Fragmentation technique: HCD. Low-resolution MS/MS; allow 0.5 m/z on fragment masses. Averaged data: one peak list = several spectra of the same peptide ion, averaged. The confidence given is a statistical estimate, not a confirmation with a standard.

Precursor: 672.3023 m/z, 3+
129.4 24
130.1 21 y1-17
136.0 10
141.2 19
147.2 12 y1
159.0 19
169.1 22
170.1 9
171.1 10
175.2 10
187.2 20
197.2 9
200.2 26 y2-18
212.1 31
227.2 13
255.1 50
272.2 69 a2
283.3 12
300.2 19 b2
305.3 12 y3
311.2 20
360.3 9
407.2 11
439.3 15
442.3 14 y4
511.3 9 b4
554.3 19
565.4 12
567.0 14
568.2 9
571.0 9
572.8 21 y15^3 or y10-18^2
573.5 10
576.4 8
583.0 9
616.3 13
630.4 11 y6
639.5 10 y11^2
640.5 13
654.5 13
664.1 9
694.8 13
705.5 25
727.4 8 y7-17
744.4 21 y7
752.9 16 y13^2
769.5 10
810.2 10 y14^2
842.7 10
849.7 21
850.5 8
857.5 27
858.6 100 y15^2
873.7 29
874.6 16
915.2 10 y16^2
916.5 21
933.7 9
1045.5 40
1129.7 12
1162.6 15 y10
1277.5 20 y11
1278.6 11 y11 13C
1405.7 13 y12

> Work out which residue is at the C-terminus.
K, lysine.

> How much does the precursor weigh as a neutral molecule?
2013.885 Da, obtained as 3 × (m/z − 1.00728).

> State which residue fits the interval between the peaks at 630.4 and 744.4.
Delta = 114.0; match: asparagine (N) (residue mass 114.0).

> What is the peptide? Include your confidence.
#1 WLPNVQDC[+57.0215]EENSTHSAK, 0.99

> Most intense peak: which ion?
m/z 858.6 is assigned as y15^2, that is, the last 15 residues (PNVQDCEENSTHSAK), charge 2+.

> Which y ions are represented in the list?
y1, y3, y4, y6, y7, y10, y11, y12, y13, y14, y15 and y16.

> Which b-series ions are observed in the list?
b2 and b4.